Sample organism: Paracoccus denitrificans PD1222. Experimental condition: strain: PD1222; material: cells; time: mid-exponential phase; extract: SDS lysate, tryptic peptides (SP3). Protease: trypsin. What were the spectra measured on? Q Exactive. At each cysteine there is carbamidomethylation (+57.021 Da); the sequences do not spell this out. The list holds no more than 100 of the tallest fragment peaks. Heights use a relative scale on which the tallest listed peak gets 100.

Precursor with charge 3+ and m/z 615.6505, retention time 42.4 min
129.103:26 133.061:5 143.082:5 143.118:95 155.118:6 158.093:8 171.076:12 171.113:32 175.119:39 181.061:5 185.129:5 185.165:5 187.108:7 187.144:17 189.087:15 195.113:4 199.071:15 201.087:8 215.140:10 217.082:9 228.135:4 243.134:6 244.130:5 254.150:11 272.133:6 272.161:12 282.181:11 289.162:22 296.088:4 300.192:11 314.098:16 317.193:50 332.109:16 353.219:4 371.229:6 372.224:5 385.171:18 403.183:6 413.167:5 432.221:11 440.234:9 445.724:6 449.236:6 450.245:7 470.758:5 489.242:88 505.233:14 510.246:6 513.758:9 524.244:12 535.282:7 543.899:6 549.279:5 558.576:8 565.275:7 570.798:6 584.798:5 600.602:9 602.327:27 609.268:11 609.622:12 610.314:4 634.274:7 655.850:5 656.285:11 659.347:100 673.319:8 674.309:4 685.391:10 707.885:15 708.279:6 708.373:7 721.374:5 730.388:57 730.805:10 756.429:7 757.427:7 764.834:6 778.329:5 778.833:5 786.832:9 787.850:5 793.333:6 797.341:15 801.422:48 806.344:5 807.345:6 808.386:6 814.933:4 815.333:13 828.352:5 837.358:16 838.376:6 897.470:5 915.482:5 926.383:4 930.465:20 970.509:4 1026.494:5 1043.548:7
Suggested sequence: ESDVKDKLEAAGLGDAAR (prob. 99%)
Elemental formula: C76H129N23O30
Mass error: +1.1 ppm
Share of listed intensity explained: 61%
Bond coverage: 13 of 17
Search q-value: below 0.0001
From protein: Malate dehydrogenase (Oxaloacetate-decarboxylating) (NADP(+)), Phosphate acetyltransferase (Pden_0848, A1B0B6)
Residues: 482-499
Species: Paracoccus denitrificans
Measured neutral mass: 1843.930 Da
Residues the ladder does not order: E1-S2, K5-K7
Identified fragments: internal AA (143.08) | internal GL-CO (143.12) | y1-NH3 (158.09) | internal GL (171.11) | y1 (175.12) | a2 (189.09) | b2-H2O (199.07) | internal EA (201.09) | internal LE-CO (215.14) | b2 (217.08) | internal GLG (228.14) | internal LE (243.13) | internal KD (244.13) | b3-H2O (314.10) | y3 (317.19) | b3 (332.11) | internal KLE-H2O (353.22) | internal KLE (371.23) | internal KDK (372.22) | b4-H2O (413.17) | y4 (432.22) | b8-H2O^2+ (449.24) | y5 (489.24) | b9-H2O^2+ (513.76) | b10-H2O^2+ (549.28) | b11-H2O^2+ (584.80) | y6 (602.33) | b6-H2O (656.29) | y7 (659.35) | y14^2+ (707.89) | y8 (730.39) | y15^2+ (757.43) | y9 (801.42) | y16^2+ (814.93) | b8-H2O (897.47) | b8 (915.48) | y10 (930.47) | y11 (1043.55)